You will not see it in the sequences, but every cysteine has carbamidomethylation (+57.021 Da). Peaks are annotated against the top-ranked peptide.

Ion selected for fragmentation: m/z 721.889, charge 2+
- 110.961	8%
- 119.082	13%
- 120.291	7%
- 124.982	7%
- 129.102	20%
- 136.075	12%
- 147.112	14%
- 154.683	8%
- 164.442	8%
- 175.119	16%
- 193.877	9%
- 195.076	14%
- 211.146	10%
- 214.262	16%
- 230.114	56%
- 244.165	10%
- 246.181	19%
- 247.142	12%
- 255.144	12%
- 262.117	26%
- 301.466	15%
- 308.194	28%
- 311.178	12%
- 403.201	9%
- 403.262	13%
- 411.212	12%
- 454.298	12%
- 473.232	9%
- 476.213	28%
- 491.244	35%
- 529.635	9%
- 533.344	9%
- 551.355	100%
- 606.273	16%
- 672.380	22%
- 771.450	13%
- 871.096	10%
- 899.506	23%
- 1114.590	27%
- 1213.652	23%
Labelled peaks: 175.119 y(1)+; 230.114 b(2)+; 672.380 y(5)+; 771.450 y(6)+; 899.506 y(7)+; 1114.590 y(9)+
Best candidate: TQVNTQVQQLQR
Match probability: 99%
PTMs: none
Chemical formula: C59H103N21O21
Calculated monoisotopic mass: 1441.7637 Da
Intensity explained: 22%
Cleavages seen: 6 of 11
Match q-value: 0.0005
Observed mass: 1441.763 Da
Residues the ladder does not order: T1-Q2, N4-T5, Q8-Q11

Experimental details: Material from Sus scrofa domesticus was analysed. The digest was prepared with trypsin. MS/MS on Q Exactive HF, fragmentation by HCD.